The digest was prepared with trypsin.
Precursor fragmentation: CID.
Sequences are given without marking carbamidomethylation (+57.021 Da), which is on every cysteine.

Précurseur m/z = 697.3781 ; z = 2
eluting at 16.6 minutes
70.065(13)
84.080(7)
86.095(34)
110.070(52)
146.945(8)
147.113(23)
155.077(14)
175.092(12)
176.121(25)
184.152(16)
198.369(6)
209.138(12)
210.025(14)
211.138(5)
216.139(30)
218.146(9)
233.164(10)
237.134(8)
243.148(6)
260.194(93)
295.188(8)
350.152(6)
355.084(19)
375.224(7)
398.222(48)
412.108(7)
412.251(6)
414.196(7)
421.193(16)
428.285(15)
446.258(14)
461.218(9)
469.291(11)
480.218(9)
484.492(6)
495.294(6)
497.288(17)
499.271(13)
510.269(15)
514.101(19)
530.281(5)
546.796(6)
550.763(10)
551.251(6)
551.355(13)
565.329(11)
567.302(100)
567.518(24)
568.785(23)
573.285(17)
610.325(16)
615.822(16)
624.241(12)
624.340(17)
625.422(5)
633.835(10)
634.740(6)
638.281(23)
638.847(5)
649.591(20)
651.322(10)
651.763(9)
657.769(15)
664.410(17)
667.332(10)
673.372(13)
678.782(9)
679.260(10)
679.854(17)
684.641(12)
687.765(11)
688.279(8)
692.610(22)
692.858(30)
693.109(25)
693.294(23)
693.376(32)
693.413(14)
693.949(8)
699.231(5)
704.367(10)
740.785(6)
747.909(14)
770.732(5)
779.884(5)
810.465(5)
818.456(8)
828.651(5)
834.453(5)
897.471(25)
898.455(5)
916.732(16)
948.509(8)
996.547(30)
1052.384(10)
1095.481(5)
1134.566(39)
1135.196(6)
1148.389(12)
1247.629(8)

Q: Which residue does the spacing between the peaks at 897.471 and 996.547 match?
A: The spacing of 99.076 matches valine (V), whose residue mass is 99.068.

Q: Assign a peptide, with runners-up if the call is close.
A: {"FIHVSHLNADIK": "99%"}

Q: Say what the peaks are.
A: y_1 147.113 | y_2 260.194 | y_3 375.224 | y_4 446.258 | y_8 897.471 | y_9 996.547 | y_10^2 567.302 | b_3 398.222 | b_4 497.288 | b_7 834.453 | b_8 948.509 | b_9^2 510.269 | b_10 1134.566 | b_11 1247.629 | b_11^2 624.340 | b_2-18 243.148 | b_11-17^2 615.822 | a_2 233.164 | a_4 469.291 | int LNAD 414.196 | immonium K-17 84.080 | immonium L/I 86.095 | immonium H 110.070

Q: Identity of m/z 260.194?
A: m/z 260.194 is assigned as y_2, that is, the last 2 residues (IK), charge 1+.